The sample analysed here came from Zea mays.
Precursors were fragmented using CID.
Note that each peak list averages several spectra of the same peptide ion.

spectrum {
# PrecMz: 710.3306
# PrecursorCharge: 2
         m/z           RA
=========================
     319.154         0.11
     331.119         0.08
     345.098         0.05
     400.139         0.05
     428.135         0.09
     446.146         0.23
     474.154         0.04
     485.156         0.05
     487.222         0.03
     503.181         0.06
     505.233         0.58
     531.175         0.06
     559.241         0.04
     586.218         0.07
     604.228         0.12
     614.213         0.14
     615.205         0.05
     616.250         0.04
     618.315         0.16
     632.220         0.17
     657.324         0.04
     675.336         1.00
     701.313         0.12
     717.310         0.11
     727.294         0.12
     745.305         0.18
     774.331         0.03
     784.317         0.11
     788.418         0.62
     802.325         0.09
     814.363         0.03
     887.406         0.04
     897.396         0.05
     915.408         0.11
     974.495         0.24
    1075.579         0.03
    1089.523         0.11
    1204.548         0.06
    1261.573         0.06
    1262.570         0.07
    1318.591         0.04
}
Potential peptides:
- TGGDDWLGIWDGK	firm, 99%
Elemental formula: C64H90N16O21
Monoisotopic mass: 1418.6466 Da
Residues the ladder does not order: D11-K13
Marked peaks:
319.154,y3
331.119,b4
345.098,internal GGDD
428.135,b5-18
446.146,b5
474.154,internal GDDW
487.222,y4-18
505.233,y4
604.228,a6
614.213,b6-18
618.315,y5
632.220,b6
657.324,y6-18
675.336,y6
701.313,parent-18^2+
717.310,a7
727.294,b7-18
745.305,b7
774.331,a8
784.317,b8-18
788.418,y7
802.325,b8
887.406,a9
897.396,b9-18
915.408,b9
974.495,y8
1089.523,y9
1204.548,y10
1261.573,y11
1262.570,y11 M+1
1318.591,y12